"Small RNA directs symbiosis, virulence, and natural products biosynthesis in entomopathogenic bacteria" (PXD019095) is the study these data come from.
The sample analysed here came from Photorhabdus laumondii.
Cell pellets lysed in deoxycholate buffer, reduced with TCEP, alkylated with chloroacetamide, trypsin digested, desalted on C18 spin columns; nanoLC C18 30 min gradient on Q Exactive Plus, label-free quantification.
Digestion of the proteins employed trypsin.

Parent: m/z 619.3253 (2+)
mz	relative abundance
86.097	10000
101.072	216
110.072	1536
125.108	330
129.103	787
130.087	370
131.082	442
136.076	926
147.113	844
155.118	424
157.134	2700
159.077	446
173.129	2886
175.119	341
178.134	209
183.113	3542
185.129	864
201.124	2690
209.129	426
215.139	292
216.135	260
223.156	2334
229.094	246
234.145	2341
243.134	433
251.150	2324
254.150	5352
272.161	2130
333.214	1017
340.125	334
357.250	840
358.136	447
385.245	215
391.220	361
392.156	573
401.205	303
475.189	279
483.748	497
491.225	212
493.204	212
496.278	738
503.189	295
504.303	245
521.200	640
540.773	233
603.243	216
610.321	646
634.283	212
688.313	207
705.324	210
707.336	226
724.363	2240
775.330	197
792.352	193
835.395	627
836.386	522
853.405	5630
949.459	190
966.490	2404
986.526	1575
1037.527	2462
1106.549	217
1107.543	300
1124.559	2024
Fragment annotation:
ion	m/z
y1	147.113
y2	234.145
y3	333.214
y4	496.278
y5	610.321
y6	724.363
y7	853.405
y8	966.490
y8 2+	483.748
y9	1037.527
y10	1124.559
b2	201.124
b3	272.161
b4	385.245
y1-H2O	129.103
y1-NH3	130.087
y2-H2O	216.135
y6-NH3	707.336
y7-H2O	835.395
y7-NH3	836.386
y8-NH3	949.459
y10-H2O	1106.549
y10-NH3	1107.543
b2-H2O	183.113
b3-H2O	254.150
a2	173.129
a4	357.250
int(SA-CO)	131.082
int(AI-CO)	157.134
int(SA)	159.077
int(AI)	185.129
int(IE-CO)	215.139
int(NN)	229.094
int(IE)	243.134
int(ENN-H2O)	340.125
int(ENN)	358.136
int(NNY)	392.156
int(SAIE)	401.205
int(NNYV)	491.225
int(ENNY)	521.200
imm. L/I	86.097
imm. Y	136.076
Best match: LSAIENNYVSK [high]
Modifications: none
Chemical formula: C54H88N14O19
Theoretical neutral mass: 1236.6350 Da
Explained intensity: 83%
Protein match: Cation:dicarboxylase symporter family transporter (GPY51_20555, A0A6L9JTX7)
Protein positions: 149-159
Measured neutral mass: 1236.636 Da